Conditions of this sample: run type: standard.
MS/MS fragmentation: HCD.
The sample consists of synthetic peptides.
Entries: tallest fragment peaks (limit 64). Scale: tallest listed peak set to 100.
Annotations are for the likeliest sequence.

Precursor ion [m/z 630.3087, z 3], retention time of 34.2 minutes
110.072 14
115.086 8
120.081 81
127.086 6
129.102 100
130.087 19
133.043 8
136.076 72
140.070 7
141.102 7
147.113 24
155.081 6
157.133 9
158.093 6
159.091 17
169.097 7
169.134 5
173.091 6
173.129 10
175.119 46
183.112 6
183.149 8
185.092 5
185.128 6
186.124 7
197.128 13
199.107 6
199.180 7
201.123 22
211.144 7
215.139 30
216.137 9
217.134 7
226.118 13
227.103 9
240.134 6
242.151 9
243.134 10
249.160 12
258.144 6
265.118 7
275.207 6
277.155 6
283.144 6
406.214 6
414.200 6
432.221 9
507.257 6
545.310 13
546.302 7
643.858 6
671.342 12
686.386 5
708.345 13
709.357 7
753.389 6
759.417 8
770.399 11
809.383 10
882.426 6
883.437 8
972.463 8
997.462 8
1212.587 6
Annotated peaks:
147.113 y1
406.214 y3
507.257 y4
708.345 y6
809.383 y7
972.463 y8
671.342 b6
770.399 b7
129.102 y1-18
130.087 y1-17
753.389 b7-17
201.123 a2
414.200 AENV internal
120.081 imm F
133.043 imm C(cam)
136.076 imm Y
Rank 1: DLKAENVFYTSNTC(+57.02)VK (99%)
Calculated mass: 1887.9037 Da
Matched intensity: 48%